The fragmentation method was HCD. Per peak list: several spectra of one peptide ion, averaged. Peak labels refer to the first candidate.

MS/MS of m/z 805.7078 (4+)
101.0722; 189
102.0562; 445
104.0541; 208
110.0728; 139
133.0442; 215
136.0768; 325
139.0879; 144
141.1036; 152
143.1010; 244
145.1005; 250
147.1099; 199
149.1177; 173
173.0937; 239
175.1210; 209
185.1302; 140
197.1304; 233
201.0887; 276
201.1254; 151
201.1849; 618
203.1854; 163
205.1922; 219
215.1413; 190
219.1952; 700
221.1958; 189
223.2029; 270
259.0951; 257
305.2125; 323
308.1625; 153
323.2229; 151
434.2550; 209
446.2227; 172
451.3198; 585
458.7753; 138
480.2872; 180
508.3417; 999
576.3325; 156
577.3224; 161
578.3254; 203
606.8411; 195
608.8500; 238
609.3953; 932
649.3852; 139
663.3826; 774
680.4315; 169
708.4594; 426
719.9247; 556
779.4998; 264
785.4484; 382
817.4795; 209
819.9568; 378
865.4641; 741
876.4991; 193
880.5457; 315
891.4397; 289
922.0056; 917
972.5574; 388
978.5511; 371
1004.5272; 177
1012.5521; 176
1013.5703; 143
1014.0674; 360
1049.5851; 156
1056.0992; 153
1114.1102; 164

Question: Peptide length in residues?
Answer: Its length is 22 residues.

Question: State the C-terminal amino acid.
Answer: Lysine [K].

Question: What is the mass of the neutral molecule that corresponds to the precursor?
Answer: The neutral mass is 3218.802 Da, from (m/z − 1.00728) × 4.

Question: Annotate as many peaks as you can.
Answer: 508.3417 y2 | 609.3953 y3 | 922.0056 b11 2+ | 663.3826 b7 2+ | 865.4641 b10 2+ | 451.3198 y1 | 719.9247 b8 2+ | 102.0562 immonium E | 708.4594 y4 | 785.4484 b9 2+ | 978.5511 b12 2+ | 1014.0674 b13 2+ | 305.2125 intact tag | 880.5457 y6 | 201.0887 internal-AE | 779.4998 y5 | 145.1005 internal-TA-CO | 173.0937 internal-TA | 197.1304 internal-IT-H2O | 133.0442 immonium C(cam) | 104.0541 immonium M | 578.3254 b5 2+ | 606.8411 b6 2+ | 215.1413 internal-IT | 1114.1102 b15 2+ | 1049.5851 b14 2+ | 201.1254 internal-VT | 185.1302 internal-LA | 649.3852 internal-TDK[+304.2054]

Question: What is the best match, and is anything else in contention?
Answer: {"[+304.2054]-STDK[+304.2054]DGIIMC[+57.0215]LLAAEITAVTGK[+304.2054]": "very high"}

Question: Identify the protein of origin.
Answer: Phosphoglucomutase (pgm, P36938), residues 406 to 427.